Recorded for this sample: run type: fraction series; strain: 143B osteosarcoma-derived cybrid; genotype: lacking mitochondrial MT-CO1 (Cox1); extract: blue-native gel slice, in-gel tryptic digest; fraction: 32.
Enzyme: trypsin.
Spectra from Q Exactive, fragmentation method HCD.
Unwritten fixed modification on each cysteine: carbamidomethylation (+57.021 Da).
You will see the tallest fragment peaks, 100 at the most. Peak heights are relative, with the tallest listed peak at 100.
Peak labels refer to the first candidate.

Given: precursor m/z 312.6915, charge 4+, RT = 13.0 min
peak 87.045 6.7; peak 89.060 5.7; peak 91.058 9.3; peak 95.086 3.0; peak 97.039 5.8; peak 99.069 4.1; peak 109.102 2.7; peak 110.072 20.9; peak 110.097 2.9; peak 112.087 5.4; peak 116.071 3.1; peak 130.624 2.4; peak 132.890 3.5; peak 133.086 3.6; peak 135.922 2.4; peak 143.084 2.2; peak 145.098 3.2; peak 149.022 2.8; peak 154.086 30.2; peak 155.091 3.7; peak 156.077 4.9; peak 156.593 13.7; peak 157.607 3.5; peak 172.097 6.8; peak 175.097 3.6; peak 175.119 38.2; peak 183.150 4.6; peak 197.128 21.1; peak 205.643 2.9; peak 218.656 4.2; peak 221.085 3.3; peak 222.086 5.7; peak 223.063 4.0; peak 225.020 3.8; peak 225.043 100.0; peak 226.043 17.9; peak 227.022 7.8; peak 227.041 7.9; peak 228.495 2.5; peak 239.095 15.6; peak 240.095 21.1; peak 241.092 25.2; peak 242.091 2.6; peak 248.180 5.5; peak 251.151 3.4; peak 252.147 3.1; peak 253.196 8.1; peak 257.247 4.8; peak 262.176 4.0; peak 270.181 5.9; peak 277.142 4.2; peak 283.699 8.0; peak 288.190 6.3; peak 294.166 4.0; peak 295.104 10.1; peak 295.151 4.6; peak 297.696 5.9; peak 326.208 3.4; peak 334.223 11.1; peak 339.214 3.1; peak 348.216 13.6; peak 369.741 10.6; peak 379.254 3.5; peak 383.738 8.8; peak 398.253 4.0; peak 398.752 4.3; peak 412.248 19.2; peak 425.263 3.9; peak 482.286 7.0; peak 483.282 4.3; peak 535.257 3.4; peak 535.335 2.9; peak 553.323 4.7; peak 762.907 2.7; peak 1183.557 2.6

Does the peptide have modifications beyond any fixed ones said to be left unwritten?
No, nothing to report.

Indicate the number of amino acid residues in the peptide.
Its length is 11 residues.

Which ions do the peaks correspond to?
110.072 -> imm H | 112.087 -> imm R-NH3 | 156.593 -> y2 2+ | 175.119 -> y1 | 262.176 -> b4 2+ | 294.166 -> y2-H2O | 295.151 -> y2-NH3 | 297.696 -> b5 2+ | 339.214 -> b6-H2O 2+ | 348.216 -> b6 2+ | 383.738 -> b7 2+ | 412.248 -> b8 2+ | 425.263 -> y3 | 482.286 -> y4 | 553.323 -> y5

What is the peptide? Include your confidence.
RRPIATAGLHR 0.99

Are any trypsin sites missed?
It contains 1, located after R1.

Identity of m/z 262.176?
The signal at m/z 262.176 is annotated b4 2+: the first 4 residues (RRPI), charge 2+.

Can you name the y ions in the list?
y1, y2, y3, y4 and y5.

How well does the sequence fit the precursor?
theoretical_mz=312.6915; error=-0.1 ppm.